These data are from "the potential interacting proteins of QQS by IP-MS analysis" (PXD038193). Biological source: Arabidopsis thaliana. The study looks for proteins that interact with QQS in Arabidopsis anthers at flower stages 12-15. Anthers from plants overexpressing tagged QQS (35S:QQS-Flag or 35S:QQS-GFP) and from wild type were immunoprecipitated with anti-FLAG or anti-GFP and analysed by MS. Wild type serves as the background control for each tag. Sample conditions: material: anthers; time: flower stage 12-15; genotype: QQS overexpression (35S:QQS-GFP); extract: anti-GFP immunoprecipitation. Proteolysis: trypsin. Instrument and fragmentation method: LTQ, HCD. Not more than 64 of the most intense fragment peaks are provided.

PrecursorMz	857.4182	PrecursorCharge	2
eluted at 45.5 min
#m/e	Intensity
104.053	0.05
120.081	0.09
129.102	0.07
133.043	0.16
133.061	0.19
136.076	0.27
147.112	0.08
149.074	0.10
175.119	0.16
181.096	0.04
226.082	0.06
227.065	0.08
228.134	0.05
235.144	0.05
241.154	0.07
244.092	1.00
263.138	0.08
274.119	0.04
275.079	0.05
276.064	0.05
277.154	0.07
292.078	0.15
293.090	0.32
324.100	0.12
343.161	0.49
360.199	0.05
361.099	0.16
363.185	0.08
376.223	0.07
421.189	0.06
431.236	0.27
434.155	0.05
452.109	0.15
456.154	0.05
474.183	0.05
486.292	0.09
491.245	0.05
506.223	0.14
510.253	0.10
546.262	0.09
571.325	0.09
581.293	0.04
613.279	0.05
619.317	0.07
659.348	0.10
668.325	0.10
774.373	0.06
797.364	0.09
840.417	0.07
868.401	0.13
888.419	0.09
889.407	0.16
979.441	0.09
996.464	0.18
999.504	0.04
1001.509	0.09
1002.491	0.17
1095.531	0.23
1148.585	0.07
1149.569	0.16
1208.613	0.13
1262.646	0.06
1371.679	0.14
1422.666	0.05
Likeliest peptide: DQVYLVQAESAFTDK (confidence 99%)
PTMs: none; Precursor mass error: -2.3 ppm; Intensity explained: 50%; Bond coverage: 12 of 14; Neutral mass: 1712.822 Da
Fragment matches: imm F = 120.081; y1-H2O = 129.102; imm Y = 136.076; y1 = 147.112; b2-H2O = 226.082; b2-NH3 = 227.065; int. QV = 228.134; int. VY-CO = 235.144; b2 = 244.092; int. VY = 263.138; int. YL = 277.154; b3 = 343.161; y3 = 363.185; int. VYL = 376.223; b4 = 506.223; y4 = 510.253; y5 = 581.293; y6 = 668.325; y7 = 797.364; y8 = 868.401; y9-NH3 = 979.441; y9 = 996.464; y10 = 1095.531; y11 = 1208.613; y12 = 1371.679